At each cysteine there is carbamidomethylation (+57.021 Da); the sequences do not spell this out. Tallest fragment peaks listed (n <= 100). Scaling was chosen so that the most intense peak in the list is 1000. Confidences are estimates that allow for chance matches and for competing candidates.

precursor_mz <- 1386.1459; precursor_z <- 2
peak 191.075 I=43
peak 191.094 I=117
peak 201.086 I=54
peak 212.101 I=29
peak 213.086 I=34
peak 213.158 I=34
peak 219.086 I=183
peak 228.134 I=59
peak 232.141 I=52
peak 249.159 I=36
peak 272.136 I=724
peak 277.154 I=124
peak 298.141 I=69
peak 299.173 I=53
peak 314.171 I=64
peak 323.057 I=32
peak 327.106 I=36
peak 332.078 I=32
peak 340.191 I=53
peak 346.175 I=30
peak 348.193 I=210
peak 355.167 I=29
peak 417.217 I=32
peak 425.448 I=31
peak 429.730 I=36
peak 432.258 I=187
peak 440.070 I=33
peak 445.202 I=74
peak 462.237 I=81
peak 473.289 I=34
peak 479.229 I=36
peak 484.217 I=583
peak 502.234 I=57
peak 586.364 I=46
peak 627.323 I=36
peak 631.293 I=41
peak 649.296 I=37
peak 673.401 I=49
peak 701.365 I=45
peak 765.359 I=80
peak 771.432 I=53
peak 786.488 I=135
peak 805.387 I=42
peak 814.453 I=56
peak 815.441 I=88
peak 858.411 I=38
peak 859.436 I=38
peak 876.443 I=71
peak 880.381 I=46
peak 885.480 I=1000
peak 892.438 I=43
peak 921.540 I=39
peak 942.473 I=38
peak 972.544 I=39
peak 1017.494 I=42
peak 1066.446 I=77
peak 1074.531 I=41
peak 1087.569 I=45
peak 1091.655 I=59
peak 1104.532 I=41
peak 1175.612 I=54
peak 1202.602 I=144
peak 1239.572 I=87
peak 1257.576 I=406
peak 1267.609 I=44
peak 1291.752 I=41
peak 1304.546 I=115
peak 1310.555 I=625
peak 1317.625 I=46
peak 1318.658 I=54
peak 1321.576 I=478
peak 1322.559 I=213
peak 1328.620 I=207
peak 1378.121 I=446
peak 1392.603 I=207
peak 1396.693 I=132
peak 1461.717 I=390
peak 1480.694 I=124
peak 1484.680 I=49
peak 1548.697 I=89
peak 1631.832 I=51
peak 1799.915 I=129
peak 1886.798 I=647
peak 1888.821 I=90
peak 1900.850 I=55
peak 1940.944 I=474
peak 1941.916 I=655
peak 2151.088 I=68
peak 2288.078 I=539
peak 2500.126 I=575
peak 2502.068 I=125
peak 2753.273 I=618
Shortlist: {"RDPDFFLCSGDNIYADNPIEASVR": 0.90}
Mods: only the fixed ones
Theoretical neutral mass: 2770.2657 Da
Share of listed intensity explained: 42%
Bonds covered: 7 of 23
Neutral mass: 2770.277 Da
Identified fragments: y8 = 885.48, b2 = 272.14, b16 = 1886.80, b11 = 1310.56, b4 = 484.22, y22 = 2500.13, y20 = 2288.08, y13 = 1461.72, int. IYA = 348.19, y4 = 432.26, int. NIYA = 462.24, int. IEA = 314.17, y7 = 771.43, b5 = 631.29

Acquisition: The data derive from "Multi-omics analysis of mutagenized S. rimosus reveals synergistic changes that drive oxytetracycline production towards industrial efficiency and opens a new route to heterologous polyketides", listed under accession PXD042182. In terms of species, the sample is from Streptomyces rimosus subsp. rimosus. The sample: material: cells. Proteolysis was carried out with trypsin. Note that the instrument was Q Exactive HF. The software merged each recognised isotope cluster into one peak at charge 1.